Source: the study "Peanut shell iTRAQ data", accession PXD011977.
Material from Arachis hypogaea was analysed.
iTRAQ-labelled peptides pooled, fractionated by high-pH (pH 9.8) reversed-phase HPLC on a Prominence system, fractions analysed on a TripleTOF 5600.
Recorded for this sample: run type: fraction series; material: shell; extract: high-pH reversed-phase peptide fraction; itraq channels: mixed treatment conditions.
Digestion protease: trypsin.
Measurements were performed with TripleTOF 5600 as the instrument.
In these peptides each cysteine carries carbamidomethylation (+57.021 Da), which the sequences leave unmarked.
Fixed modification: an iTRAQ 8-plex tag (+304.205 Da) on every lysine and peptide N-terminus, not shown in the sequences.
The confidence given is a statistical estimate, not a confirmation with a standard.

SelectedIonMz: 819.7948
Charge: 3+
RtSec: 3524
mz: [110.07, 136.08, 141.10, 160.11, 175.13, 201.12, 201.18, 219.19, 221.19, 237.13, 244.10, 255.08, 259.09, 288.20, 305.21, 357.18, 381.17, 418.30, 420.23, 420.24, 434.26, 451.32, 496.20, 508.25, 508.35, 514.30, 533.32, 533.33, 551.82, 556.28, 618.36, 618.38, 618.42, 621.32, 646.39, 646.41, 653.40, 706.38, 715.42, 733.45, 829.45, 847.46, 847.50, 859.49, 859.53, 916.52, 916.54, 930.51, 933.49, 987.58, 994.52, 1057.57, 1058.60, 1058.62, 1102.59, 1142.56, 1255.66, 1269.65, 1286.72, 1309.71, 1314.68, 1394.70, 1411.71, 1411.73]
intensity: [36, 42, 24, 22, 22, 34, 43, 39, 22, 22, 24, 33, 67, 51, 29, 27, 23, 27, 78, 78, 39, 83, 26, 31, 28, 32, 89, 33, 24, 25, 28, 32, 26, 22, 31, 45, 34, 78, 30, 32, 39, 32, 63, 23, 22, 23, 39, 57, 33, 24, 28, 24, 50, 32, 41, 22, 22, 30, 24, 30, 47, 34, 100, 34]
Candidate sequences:
- ELALQQALDQITSSFGK, probability 0.99
Molecular formula: C95[13C]14H181N27[15N]2O34 | Precursor error: -4.5 ppm | Backbone bonds with an ion: 9 of 16 | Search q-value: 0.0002 | Neutral mass: 2456.363 Da | Residues the ladder does not order: L2-A3, L4-Q5, L8-D9, Q10-I11, T12-F15
Interpreted peaks: 305.21 = whole tag, 434.26 = b_1, 451.32 = y_1, 508.35 = y_2, 618.38 = b_3, 859.53 = b_5, 930.51 = y_6, 987.58 = b_6, 1058.62 = b_7, 1269.65 = y_9-NH3, 1286.72 = b_9